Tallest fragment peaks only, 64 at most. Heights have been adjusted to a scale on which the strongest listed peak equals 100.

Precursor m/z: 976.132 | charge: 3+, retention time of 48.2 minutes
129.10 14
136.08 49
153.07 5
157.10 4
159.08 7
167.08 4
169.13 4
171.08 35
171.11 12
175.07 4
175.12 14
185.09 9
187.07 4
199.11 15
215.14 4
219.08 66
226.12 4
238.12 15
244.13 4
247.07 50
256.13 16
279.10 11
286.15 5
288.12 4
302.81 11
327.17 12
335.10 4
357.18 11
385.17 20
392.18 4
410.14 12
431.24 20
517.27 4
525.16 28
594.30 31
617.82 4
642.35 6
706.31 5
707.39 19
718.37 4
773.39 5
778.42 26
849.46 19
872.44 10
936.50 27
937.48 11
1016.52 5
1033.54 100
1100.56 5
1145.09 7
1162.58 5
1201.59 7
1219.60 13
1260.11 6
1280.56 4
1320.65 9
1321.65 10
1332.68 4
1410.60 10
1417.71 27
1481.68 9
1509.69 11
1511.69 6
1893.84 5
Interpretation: DMYDITEKREEVPTGEPSAALYGAQR (prob. 99%)
Modifications: none | Chemical formula: C125H196N34O45S | Share of listed intensity explained: 79% | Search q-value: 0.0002 | Residues whose order the peaks leave open: D1-M2, T6-V12, G23-Q25
What each peak is:
136.08  immonium Y
157.10  int(PS-CO)
159.08  int(TG)
167.08  int(PS-H2O)
171.11  int(PT-CO)
175.12  y1
185.09  int(PS)
187.07  int(GE)
199.11  int(PT)
215.14  int(IT)
219.08  a2
238.12  int(PTG-H2O)
247.07  b2
256.13  int(PTG)
279.10  int(YD)
286.15  y2-NH3
288.12  int(TGE)
327.17  int(PSAA)
385.17  int(PTGE)
392.18  int(YDI)
410.14  b3
431.24  y4
517.27  y10^2+
525.16  b4
594.30  y5
707.39  y6
778.42  y7
849.46  y8
936.50  y9
1016.52  y10-NH3
1033.54  y10
1145.09  y21^2+
1162.58  y11
1201.59  y12-H2O
1219.60  y12
1320.65  y13
1321.65  y13 M+1
1417.71  y14
1509.69  b12
1893.84  b16

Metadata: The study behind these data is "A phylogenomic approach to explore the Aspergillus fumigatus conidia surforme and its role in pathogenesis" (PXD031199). Recorded for this sample: material: conidial surface peptides (trypsin shaving); medium: potato dextrose agar. Protease: trypsin. Spectrometer: Q Exactive HF.